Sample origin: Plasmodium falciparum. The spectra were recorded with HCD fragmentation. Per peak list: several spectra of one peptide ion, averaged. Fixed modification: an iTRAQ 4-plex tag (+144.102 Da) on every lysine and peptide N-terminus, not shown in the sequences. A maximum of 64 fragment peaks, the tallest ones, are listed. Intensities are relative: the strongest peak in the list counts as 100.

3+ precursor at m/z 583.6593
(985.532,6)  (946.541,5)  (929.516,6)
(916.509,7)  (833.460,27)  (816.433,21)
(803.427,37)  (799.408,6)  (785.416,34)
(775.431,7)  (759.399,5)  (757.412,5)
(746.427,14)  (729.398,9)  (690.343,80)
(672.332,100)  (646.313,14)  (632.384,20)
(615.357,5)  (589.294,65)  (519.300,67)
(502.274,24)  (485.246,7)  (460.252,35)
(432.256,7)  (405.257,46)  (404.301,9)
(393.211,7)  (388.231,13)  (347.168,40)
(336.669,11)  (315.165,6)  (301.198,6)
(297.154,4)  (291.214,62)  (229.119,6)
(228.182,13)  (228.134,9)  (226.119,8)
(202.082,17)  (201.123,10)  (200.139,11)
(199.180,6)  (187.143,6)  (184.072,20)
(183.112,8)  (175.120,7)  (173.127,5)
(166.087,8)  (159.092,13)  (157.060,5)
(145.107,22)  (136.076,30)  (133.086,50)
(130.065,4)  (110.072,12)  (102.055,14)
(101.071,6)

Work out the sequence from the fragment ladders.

Since the precursor at m/z 583.6593 has charge 3+, its neutral mass is 1747.956 Da.

y ions: C-terminus first, starting mass water plus a proton (19.018):
y1 291.214: +272.196 = K(+144.10)
y2 405.257: +114.043 = N
y3 519.300: +114.043 = N
y4 632.384: +113.084 = L/I
y5 746.427: +114.043 = N
y6 833.460: +87.033 = S
y7 946.541: +113.081 = L/I
MH+ minus the last y ion: 802.42 = an unassigned stretch

The b series is read from the N-terminus and starts from a proton (1.007):
b2 347.168: +346.161 = a gap that may be A + M, or C + V, or D + S, after taking off the terminal +144.10 (this step gives no order)
b3 460.252: +113.084 = L/I
b4 589.294: +129.042 = E
b5 690.343: +101.049 = T
b6 803.427: +113.084 = L/I
b7 916.509: +113.082 = L/I

That gives {346.161}LETLLSNLNNK; these steps do not settle the rest. I and L are not distinguished.

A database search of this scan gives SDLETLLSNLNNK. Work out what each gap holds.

346.161 Da is (itraq4)-SD, whose residues add up to 346.161.
Its calculated mass is 1747.956 Da, and the precursor gives 1747.956.

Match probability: 99%
Explained peaks:
291.21  y1
405.26  y2
519.30  y3
632.38  y4
746.43  y5
833.46  y6
946.54  y7
347.17  b2
460.25  b3
589.29  b4
690.34  b5
803.43  b6
916.51  b7
388.23  y2-NH3
502.27  y3-NH3
615.36  y4-NH3
729.40  y5-NH3
816.43  y6-NH3
929.52  y7-NH3
672.33  b5-H2O
785.42  b6-H2O
985.53  b8-H2O
432.26  a3
775.43  a6
173.13  internal LS-CO
183.11  internal LS-H2O
184.07  internal SN-H2O
200.14  internal NL-CO
201.12  internal LS
202.08  internal SN
228.13  internal NL
229.12  internal DL
297.15  internal LSN-H2O
315.17  internal LSN
102.06  immonium E
145.11  whole tag